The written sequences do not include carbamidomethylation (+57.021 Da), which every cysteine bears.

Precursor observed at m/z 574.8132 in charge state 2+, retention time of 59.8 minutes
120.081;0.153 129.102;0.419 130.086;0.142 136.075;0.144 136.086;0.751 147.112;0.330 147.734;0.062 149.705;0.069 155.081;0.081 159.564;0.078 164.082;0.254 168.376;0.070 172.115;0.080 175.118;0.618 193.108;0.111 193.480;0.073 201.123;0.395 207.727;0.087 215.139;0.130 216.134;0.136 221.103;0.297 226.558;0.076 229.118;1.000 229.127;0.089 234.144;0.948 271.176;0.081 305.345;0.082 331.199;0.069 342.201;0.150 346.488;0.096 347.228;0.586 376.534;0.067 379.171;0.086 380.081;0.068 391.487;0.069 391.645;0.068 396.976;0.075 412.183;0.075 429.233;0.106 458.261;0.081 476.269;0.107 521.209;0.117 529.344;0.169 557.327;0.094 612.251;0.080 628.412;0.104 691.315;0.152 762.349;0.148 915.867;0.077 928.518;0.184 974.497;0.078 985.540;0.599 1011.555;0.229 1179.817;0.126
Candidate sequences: {"[Delta:H(2)C(2)]-HGGENVAAVLR": 0.70}
Neutral mass: 1147.612 Da
Labelled peaks: 136.086 is a1; 164.082 is b1; 175.118 is y1; 193.108 is a2; 221.103 is b2; 271.176 is y2-NH3; 521.209 is b5; 529.344 is y5; 628.412 is y6; 691.315 is b7; 762.349 is b8; 928.518 is y9; 974.497 is b10; 985.540 is y10

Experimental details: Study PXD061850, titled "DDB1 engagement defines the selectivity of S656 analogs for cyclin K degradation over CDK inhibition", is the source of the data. Material from Homo sapiens was analysed. Recorded for this sample: strain: OCI-AML5; material: cells. The sample was digested using trypsin. Fragmentation: HCD; instrument: Q Exactive HF.